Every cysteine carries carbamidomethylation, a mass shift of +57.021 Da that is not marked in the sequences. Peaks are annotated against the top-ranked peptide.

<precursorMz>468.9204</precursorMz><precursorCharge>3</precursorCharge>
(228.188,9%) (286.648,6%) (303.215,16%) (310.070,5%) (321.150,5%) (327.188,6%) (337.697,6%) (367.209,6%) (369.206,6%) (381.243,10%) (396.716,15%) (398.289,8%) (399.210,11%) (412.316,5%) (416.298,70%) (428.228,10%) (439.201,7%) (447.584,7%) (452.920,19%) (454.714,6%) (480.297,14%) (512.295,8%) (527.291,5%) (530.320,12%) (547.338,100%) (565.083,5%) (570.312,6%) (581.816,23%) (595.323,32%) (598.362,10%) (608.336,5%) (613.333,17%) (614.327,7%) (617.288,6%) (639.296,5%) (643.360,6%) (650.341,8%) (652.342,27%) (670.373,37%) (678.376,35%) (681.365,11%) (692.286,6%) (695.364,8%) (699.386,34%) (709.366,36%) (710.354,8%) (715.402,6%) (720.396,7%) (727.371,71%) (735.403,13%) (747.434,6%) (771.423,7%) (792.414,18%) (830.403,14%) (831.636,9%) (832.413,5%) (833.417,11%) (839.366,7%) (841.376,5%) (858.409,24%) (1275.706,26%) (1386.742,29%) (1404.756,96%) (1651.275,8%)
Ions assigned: 303.215 is y2 | 396.716 is y7^2 | 398.289 is y3-18 | 416.298 is y3 | 428.228 is internal RVDG | 480.297 is b4-18 | 530.320 is y4-17 | 547.338 is y4 | 581.816 is y10^2 | 595.323 is b5-18 | 613.333 is b5 | 652.342 is b6-18 | 678.376 is y5 | 709.366 is b7-18 | 710.354 is b7-17 | 727.371 is b7 | 735.403 is y6 | 792.414 is y7 | 841.376 is b8-17 | 858.409 is b8 | 1275.706 is y11 | 1404.756 is precursor
Candidate sequences: {"EIRVDGGMMLKR": "99%"}
Precursor mass error: +1.2 ppm
Intensity explained: 64%
Protein: Large ribosomal subunit protein uL22 (rplV, A5FMZ5)
Protein positions: 93-104
Precursor neutral mass: 1403.739 Da
Stretches of unproven order: R3-D5, K11-R12

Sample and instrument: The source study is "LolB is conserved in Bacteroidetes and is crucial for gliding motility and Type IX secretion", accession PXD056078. Organism: Flavobacterium johnsoniae. Protease: trypsin. Instrument = timsTOF Pro.